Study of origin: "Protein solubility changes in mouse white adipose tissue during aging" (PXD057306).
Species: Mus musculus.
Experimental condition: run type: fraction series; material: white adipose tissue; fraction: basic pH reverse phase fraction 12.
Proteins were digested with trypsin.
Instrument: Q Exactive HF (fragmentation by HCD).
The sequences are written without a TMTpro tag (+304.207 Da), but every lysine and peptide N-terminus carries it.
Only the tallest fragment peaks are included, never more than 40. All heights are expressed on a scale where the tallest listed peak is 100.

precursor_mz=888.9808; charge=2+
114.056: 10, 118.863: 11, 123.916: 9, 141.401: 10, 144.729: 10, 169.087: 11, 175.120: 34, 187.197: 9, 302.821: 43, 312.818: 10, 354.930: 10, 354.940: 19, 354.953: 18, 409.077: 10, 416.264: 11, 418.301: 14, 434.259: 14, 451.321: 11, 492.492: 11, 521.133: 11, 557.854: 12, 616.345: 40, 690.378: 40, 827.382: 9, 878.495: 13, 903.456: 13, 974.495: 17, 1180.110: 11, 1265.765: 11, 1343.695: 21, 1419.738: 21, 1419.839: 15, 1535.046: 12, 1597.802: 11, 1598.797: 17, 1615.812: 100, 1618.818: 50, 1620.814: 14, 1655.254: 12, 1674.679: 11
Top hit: EQQLASAEAELQR
P(correct): 0.99
Not ruled out: n/a
Modified residues: only the fixed ones; Formula: C68[13C]7H126N20[15N]2O27; Precursor mass error: +7.4 ppm; Backbone bonds with an ion: 7 of 12; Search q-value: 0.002; From protein: Centrosomal protein of 120 kDa (Cep120, Q7TSG1); Protein's organism: Mus musculus; Residues whose order the peaks leave open: S6-E8, A9-E10, L11-Q12
Matched peaks:
175.120: y1
416.264: y3
616.345: y5
903.456: y8
974.495: y9
1343.695: y12
434.259: b1
690.378: b3